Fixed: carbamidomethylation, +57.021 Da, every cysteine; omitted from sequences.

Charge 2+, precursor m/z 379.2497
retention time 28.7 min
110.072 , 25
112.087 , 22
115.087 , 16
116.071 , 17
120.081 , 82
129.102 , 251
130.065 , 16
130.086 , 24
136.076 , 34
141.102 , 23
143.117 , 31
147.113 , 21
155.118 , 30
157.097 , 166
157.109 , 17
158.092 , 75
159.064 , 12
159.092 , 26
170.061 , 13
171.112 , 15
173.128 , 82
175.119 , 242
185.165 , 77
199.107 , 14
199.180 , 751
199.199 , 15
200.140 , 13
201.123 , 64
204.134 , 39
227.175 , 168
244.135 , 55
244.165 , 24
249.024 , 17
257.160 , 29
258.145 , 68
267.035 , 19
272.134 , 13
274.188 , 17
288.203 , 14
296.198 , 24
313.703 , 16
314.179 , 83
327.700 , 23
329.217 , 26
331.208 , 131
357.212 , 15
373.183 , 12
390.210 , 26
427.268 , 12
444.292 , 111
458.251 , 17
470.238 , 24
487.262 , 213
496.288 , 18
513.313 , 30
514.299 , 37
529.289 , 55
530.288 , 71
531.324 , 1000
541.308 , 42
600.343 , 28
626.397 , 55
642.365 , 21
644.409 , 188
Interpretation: LLSLGVR
Reliability: firm, 99%
Molecular formula: C34H64N10O9
Calculated mass: 756.4858 Da
Cleavages seen: 6 of 6
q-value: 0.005
Order not shown by the fragments: none
Interpreted peaks:
110.072 , 25 = unknown
112.087 , 22 = Imm-R-NH3
115.087 , 16 = unknown
116.071 , 17 = unknown
120.081 , 82 = unknown
129.102 , 251 = int GV-CO
130.065 , 16 = unknown
130.086 , 24 = unknown
136.076 , 34 = unknown
141.102 , 23 = unknown
143.117 , 31 = int LG-CO
147.113 , 21 = unknown
155.118 , 30 = unknown
157.097 , 166 = int GV
157.109 , 17 = y1-H2O
158.092 , 75 = y1-NH3
159.064 , 12 = unknown
159.092 , 26 = unknown
170.061 , 13 = unknown
171.112 , 15 = int LG
173.128 , 82 = int LS-CO
175.119 , 242 = y1
185.165 , 77 = unknown
199.107 , 14 = unknown
199.180 , 751 = a2
199.199 , 15 = unknown
200.140 , 13 = unknown
201.123 , 64 = int LS
204.134 , 39 = unknown
227.175 , 168 = b2
244.135 , 55 = unknown
244.165 , 24 = unknown
249.024 , 17 = unknown
257.160 , 29 = y2-NH3
258.145 , 68 = int SLG
267.035 , 19 = unknown
272.134 , 13 = unknown
274.188 , 17 = y2
288.203 , 14 = unknown
296.198 , 24 = b3-H2O
313.703 , 16 = y6-H2O^2
314.179 , 83 = y3-NH3
327.700 , 23 = unknown
329.217 , 26 = unknown
331.208 , 131 = y3
357.212 , 15 = int SLGV
373.183 , 12 = unknown
390.210 , 26 = unknown
427.268 , 12 = y4-NH3
444.292 , 111 = y4
458.251 , 17 = unknown
470.238 , 24 = unknown
487.262 , 213 = unknown
496.288 , 18 = unknown
513.313 , 30 = y5-H2O
514.299 , 37 = y5-NH3
529.289 , 55 = unknown
530.288 , 71 = unknown
531.324 , 1000 = y5
541.308 , 42 = unknown
600.343 , 28 = unknown
626.397 , 55 = y6-H2O
642.365 , 21 = unknown
644.409 , 188 = y6

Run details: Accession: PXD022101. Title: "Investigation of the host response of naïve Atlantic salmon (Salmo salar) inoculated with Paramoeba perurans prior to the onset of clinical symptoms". Sample organism: Salmo salar. Conditions of this sample: material: blood serum. Digestion of the proteins employed trypsin. Run on Q Exactive, fragmented with HCD.